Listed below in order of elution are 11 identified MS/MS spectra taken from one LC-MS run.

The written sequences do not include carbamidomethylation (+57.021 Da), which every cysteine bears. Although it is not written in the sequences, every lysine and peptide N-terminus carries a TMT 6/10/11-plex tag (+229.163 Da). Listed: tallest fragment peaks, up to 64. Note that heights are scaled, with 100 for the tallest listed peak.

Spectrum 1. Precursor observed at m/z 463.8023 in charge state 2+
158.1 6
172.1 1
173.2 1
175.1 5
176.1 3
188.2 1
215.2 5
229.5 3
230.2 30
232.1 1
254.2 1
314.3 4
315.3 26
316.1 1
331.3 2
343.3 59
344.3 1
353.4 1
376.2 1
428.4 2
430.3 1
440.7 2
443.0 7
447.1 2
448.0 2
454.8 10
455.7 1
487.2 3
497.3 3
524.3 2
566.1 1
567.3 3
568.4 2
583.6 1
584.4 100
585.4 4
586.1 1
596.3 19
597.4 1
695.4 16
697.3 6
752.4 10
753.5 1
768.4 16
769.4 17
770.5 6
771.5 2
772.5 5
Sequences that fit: {"LPGVVGR": "99%"}
Explained intensity: 67% | Residues whose order the peaks leave open: none
Assignments:
584.4: y6
343.3: b1
315.3: a1
596.3: b4
695.4: b5
454.8: p-18^2+
752.4: b6
158.1: y1-17
175.1: y1
585.4: y6 isotope
497.3: b3
487.2: y5
567.3: y6-17
597.4: b4 isotope
753.5: b6 isotope

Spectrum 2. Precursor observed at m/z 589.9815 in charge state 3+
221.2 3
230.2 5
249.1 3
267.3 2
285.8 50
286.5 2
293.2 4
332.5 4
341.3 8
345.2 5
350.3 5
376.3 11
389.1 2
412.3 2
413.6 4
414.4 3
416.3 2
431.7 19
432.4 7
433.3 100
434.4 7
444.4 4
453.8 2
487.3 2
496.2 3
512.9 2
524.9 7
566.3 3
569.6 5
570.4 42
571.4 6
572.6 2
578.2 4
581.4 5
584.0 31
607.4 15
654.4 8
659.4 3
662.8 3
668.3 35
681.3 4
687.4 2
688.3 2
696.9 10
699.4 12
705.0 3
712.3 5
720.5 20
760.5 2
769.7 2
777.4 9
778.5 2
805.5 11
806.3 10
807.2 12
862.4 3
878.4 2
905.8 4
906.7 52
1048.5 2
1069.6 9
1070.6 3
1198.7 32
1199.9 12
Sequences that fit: {"DVYIGEYEHGK": "99%"}
Explained intensity: 77% | Residues whose order the peaks leave open: none
Assignments:
433.3: y2
906.7: b6
285.8: y3^2+
570.4: y3
668.3: b9^2+
1198.7: b8
584.0: p-18^3+
720.5: b4
431.7: y5^2+
607.4: b3
699.4: y4
376.3: y1
696.9: b10^2+
777.4: b5
1069.6: b7
434.4: y2 isotope
524.9: y7^2+
571.4: y3 isotope
345.2: b1
581.4: y8^2+
712.3: y10^2+
444.4: b2
659.4: b9-18^2+
1070.6: b7 isotope
862.4: y5
496.2: y6^2+
662.8: y9^2+
778.5: b5 isotope
1048.5: y7

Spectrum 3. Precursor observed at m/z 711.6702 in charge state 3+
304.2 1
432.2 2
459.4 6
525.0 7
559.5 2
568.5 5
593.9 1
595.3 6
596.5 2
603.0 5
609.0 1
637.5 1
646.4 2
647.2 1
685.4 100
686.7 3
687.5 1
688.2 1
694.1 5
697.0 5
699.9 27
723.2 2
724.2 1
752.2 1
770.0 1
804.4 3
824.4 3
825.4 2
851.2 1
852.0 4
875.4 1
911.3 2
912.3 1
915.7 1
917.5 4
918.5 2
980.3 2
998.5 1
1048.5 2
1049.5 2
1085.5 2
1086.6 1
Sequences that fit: {"TTEDQLMSSSTQYQER": "90%"}
Explained intensity: 16% | Residues whose order the peaks leave open: T1-Q5, T11-Q12, Y13-R16
Assignments:
595.3: y4
568.5: b8^2+
697.0: b11-18^2+
917.5: b6
804.4: b5
824.4: y6
559.5: b8-18^2+
646.4: b10-18^2+
918.5: b6 isotope
825.4: y6 isotope
1085.5: y9
998.5: y8

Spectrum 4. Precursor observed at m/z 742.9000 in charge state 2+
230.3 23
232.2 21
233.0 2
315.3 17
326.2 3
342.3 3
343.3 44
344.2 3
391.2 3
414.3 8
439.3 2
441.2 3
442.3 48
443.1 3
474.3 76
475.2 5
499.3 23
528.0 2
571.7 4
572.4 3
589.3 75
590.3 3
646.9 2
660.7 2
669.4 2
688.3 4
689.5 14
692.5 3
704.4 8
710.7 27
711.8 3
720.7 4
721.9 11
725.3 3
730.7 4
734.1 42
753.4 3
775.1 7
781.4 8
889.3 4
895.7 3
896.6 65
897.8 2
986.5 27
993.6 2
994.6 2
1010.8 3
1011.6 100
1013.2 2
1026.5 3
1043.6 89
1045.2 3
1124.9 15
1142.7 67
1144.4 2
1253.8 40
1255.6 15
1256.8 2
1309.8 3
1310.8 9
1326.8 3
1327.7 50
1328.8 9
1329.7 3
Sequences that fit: {"LVGPNADDIEGR": "99%"}
Explained intensity: 80% | Residues whose order the peaks leave open: none
Assignments:
1011.6: b8
1043.6: y10
474.3: y4
589.3: y5
1142.7: y11
896.6: b7
442.3: b2
343.3: b1
734.1: p-18^2+
1253.8: b10
986.5: y9
710.7: b5
499.3: b3
232.2: y2
315.3: a1
1124.9: b9
1310.8: b11
414.3: a2
781.4: b6
704.4: y6
475.2: y4 isotope
889.3: y8
1026.5: y10-17
443.1: b2 isotope
590.3: y5 isotope
692.5: b5-18
711.8: b5 isotope
993.6: b8-18

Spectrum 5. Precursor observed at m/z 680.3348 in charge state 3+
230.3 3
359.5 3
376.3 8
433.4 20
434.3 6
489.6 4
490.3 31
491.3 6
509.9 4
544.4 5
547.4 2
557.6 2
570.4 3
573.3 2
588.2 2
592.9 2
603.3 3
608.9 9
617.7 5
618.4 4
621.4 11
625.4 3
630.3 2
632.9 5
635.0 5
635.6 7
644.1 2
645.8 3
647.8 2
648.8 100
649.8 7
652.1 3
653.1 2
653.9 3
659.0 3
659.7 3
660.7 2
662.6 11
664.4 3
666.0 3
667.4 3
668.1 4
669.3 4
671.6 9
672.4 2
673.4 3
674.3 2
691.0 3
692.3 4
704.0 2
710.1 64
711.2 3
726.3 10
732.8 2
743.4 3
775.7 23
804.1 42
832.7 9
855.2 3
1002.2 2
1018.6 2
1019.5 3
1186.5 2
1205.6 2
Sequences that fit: {"AM(ox)DEYYSEIAMGGK": "90%"}
Explained intensity: 47% | Residues whose order the peaks leave open: A1-E4, S7-A10
Assignments:
710.1: b10^2+
804.1: b12^2+
490.3: y3
775.7: b11^2+
433.4: y2
621.4: y4
608.9: b8-18^2+
832.7: b13^2+
376.3: y1
434.3: y2 isotope
491.3: y3 isotope
692.3: b4
664.4: a4
1018.6: b6
592.9: y9^2+

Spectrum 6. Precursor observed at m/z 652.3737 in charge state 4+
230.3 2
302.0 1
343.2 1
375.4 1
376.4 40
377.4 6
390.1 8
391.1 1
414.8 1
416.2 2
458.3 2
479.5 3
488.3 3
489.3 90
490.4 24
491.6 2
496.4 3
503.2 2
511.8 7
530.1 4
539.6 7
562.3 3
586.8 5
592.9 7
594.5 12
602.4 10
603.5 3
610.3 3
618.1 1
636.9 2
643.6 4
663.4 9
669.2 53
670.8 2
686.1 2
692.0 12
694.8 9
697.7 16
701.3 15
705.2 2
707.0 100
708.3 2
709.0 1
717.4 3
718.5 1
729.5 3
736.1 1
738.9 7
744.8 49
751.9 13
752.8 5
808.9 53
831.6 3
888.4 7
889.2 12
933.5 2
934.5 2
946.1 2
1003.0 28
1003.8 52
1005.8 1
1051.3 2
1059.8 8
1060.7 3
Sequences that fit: {"QKIETELSDICNDILK": "99%"}
Explained intensity: 43% | Residues whose order the peaks leave open: Q1-E4, T5-E6, L7-S8
Assignments:
489.3: y2
808.9: b10^2+
376.4: y1
1003.0: b13^2+
490.4: y2 isotope
751.9: b9^2+
594.5: b6^2+
602.4: y3
694.8: b8^2+
1059.8: b14^2+
888.4: b11^2+
377.4: y1 isotope
496.4: y6^2+
603.5: y3 isotope
610.3: y8^2+
717.4: y4
831.6: y5
479.5: b4^2+
718.5: y4 isotope

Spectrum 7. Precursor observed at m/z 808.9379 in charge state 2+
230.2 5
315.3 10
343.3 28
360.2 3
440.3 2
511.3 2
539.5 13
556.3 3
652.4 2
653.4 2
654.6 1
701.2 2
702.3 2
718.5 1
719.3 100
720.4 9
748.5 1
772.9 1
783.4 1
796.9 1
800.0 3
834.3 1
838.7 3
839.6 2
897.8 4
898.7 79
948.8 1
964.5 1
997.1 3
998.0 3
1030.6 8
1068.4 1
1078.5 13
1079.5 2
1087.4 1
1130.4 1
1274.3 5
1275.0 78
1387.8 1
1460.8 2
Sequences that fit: {"IPVPFDPSCLSR": "90%"}
Explained intensity: 84% | Residues whose order the peaks leave open: P2-V3, P4-D6, P7-R12
Assignments:
719.3: y6
898.7: b6
1275.0: y11
343.3: b1
1078.5: y9
539.5: b3
315.3: a1
720.4: y6 isotope
360.2: y6^2+
800.0: p-18^2+
1079.5: y9 isotope

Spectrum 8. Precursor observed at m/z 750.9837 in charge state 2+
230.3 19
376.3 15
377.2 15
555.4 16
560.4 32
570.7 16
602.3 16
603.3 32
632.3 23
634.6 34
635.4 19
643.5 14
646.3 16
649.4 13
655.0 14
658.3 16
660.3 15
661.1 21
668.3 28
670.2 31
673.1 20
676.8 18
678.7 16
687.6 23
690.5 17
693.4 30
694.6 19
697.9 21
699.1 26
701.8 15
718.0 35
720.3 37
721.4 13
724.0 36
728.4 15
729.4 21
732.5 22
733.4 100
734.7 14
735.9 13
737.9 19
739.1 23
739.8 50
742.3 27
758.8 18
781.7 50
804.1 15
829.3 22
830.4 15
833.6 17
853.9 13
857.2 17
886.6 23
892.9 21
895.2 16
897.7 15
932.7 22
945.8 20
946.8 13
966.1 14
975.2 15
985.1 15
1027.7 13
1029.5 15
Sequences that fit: {"VLLLLCSPK": "90%"}
Explained intensity: 15% | Residues whose order the peaks leave open: V1-L3, S7-P8
Assignments:
781.7: b5
720.3: y4
560.4: y3
668.3: b4
833.6: y5
555.4: b3
376.3: y1
721.4: y4 isotope

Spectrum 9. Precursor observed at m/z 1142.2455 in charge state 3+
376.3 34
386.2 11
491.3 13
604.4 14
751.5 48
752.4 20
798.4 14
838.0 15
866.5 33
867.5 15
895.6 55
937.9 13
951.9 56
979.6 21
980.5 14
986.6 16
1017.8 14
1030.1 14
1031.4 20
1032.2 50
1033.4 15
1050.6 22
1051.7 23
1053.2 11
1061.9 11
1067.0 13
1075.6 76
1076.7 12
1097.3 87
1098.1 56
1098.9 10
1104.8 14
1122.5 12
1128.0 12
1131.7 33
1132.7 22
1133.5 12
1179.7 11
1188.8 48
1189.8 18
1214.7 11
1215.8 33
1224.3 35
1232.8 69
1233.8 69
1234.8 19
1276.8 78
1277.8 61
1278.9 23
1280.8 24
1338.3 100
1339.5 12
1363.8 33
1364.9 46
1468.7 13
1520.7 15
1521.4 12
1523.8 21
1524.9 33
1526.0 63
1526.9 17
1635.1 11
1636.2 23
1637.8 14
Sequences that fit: {"RPWESFVTPGCQNLCSPEALDFLDK": "99%"}
Explained intensity: 43% | Residues whose order the peaks leave open: P2-E4, S5-V7, P9-Q12, N13-L14
Assignments:
1097.3: y17^2+
1276.8: y9
1232.8: b8
1277.8: y9 isotope
951.9: b14^2+
751.5: y4
376.3: y1
1363.8: y10
866.5: y5
1131.7: b7
1132.7: b7 isotope
1050.6: y7
1523.8: y11
979.6: y6
752.4: y4 isotope
1031.4: b15^2+
838.0: b12^2+
867.5: y5 isotope
1520.7: y24^2+
604.4: y3
980.5: y6 isotope
798.4: b4
491.3: y2
1214.7: b8-18 or b19-18^2+
386.2: b1
1179.7: y8

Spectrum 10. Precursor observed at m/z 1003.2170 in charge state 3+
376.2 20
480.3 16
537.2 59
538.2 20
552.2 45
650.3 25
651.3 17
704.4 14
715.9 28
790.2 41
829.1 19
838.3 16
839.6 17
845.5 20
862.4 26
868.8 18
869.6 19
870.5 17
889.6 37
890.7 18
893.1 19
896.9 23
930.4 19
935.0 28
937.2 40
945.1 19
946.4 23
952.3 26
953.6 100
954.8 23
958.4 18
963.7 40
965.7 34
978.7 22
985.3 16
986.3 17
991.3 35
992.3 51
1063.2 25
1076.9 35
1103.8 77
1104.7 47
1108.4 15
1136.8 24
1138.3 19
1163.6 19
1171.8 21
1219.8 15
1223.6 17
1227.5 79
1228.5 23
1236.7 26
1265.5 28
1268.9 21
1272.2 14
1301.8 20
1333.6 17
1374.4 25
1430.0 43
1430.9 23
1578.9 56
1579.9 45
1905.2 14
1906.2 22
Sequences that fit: {"TLLFANITPTQPNVSETLSTLGFASR": "90%"}
Explained intensity: 40% | Residues whose order the peaks leave open: T1-F4, A5-N6, I7-T8, P9-T10, P12-V14, S15-E16, T17-T20, F23-R26
Assignments:
1227.5: b21-18^2+
1103.8: b8
537.2: y5
1578.9: y15
1104.7: b8 isotope
1579.9: y15 isotope
1430.0: b11
790.2: y15^2+
889.6: b6
1076.9: b18-18^2+
650.3: y6
1430.9: b11 isotope
978.7: b16^2+
1268.9: y12
538.2: y5 isotope
1301.8: b10
1163.6: y11-18
890.7: b6 isotope
480.3: y4
704.4: b4
1905.2: y18

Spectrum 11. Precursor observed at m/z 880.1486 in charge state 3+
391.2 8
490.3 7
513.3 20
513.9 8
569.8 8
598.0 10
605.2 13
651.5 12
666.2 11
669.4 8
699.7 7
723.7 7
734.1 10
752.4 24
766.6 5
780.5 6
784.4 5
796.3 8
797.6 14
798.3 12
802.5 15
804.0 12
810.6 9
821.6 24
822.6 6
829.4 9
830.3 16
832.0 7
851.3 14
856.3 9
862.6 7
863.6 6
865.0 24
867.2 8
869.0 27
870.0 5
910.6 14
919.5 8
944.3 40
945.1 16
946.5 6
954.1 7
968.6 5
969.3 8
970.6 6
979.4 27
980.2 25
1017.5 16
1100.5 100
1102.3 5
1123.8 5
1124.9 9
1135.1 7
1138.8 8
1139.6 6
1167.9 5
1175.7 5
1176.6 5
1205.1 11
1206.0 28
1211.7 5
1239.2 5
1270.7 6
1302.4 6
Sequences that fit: {"LQTLVALGLYDGSVQVFDVTDR": "90%"}
Explained intensity: 29% | Residues whose order the peaks leave open: L1-V5, A6-L7, G8-L9, D11-V14, D18-V19, T20-R22
Assignments:
944.3: b16^2+
979.4: y8
752.4: y6
821.6: b14-18^2+
1017.5: b17^2+
851.3: y7
605.2: y5
651.5: b10^2+
798.3: y14-18^2+
1124.9: b19^2+
669.4: y12^2+
1138.8: b9
391.2: y3
1139.6: b9 isotope
968.6: b7
784.4: b5

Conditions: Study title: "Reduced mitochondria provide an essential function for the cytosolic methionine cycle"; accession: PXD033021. Source organism: Paratrimastix pyriformis. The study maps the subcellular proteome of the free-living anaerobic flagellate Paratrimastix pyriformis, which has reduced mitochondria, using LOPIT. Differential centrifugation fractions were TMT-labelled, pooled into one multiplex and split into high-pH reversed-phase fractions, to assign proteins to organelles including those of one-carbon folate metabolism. Peptides were generated by digestion with trypsin. Measured on Orbitrap Fusion (CID). The fragment scans are low resolution (about ±0.5 m/z).